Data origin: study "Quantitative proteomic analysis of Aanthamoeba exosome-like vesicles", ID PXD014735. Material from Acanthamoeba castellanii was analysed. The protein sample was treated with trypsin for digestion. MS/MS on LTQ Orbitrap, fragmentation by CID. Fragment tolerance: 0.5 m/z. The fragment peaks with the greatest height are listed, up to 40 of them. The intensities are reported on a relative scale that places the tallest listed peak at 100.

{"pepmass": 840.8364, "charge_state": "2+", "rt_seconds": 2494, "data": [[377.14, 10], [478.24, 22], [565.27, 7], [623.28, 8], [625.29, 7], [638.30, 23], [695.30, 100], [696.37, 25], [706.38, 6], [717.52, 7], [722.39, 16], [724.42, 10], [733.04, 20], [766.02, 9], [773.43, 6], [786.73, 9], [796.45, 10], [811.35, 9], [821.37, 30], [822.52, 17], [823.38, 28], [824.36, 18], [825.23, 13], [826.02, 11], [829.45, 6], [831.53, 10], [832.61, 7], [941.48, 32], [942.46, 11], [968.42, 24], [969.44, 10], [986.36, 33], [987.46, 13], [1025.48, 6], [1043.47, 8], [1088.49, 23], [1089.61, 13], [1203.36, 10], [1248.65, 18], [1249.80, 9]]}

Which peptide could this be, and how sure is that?
- DTSEC[Carbamidomethyl]FVFGC[Carbamidomethyl]TSDR	confident, 99%

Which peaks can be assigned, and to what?
y3	377.14
y4	478.24
a5	565.27
y5	638.30
y6	695.30
y6 iso1	696.37
b6-H2O	722.39
y12 2+	733.04
a7	811.35
b7-H2O	821.37
b7-H2O iso1	822.52
y8	941.48
y8 iso1	942.46
b8-H2O	968.42
b8-H2O iso1	969.44
b8	986.36
b8 iso1	987.46
b9-H2O	1025.48
b9	1043.47
y9	1088.49
y9 iso1	1089.61
b10	1203.36
y10	1248.65
y10 iso1	1249.80

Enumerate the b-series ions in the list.
b8, b9 and b10.